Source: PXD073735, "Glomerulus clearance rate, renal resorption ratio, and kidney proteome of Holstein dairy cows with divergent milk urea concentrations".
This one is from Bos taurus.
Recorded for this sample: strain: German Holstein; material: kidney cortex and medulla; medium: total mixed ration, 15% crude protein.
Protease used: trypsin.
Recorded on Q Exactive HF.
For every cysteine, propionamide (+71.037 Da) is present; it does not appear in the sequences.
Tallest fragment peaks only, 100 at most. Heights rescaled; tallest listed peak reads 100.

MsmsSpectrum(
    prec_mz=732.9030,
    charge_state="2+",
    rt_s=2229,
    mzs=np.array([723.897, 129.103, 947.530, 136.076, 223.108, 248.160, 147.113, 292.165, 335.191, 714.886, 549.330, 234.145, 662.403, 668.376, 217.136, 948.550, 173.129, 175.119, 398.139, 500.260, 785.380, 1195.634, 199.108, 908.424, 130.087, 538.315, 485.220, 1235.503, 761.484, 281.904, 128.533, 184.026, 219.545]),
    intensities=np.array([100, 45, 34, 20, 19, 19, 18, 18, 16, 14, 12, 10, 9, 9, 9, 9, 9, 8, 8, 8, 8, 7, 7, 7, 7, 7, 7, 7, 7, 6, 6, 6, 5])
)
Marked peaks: 147.113 (y1 +K) | 234.145 (y2 +S) | 335.191 (y3 +T) | 549.330 (y5 +TL) | 662.403 (y6 +I) | 761.484 (y7 +V) | 947.530 (y9 +GE) | 538.315 (y10^2+ +K) | 668.376 (y12^2+ +PY) | 129.103 (y1-H2O) | 130.087 (y1-NH3) | 500.260 (b4-H2O) | 785.380 (b7-H2O) | 199.108 (a2) | 723.897 (prec-H2O^2+) | 292.165 (internal YK) | 136.076 (Y immonium)
Matches:
1. EPYKGEVITLTSK | 99%
Calculated mass: 1463.7872 Da; Backbone bonds with an ion: 9 of 12; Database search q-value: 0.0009; Protein: Dihydropyrimidinase (DPYS, E1BFN6); Protein positions: 528-540; Species: Bos taurus; Neutral mass: 1463.791 Da